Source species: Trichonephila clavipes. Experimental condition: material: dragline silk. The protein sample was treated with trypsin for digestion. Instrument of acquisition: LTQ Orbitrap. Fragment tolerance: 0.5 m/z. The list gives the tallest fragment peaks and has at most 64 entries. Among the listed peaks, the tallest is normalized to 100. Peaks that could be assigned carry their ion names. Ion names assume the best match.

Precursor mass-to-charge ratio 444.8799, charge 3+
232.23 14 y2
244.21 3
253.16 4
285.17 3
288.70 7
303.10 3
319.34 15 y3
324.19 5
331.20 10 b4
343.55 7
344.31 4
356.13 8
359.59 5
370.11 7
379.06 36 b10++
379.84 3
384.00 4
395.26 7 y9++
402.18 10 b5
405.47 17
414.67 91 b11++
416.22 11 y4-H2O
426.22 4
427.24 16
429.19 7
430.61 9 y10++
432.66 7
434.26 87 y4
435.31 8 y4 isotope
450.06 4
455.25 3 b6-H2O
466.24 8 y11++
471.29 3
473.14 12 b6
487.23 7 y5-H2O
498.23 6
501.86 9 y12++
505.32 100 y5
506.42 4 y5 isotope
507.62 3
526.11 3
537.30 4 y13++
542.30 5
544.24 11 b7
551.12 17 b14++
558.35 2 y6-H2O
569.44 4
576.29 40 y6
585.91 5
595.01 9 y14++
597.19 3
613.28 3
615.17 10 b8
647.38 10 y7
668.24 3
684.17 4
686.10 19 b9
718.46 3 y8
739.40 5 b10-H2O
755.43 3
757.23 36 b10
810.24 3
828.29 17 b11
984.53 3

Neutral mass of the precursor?
1331.618 Da, the result of (m/z minus 1.00728) times 3.

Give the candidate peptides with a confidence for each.
GSDAAAAAAAAADSGR (almost certain)

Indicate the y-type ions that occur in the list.
y2, y3, y4, y5, y6, y7, y8, y9, y10, y11, y12, y13 and y14.

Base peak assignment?
The ion y5 gives the peak at m/z 505.32; it corresponds to the last 5 residues (ADSGR), charge 1+.

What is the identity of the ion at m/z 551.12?
The peak at m/z 551.12 belongs to b14++, i.e. the first 14 residues (GSDAAAAAAAAADS), charge 2+.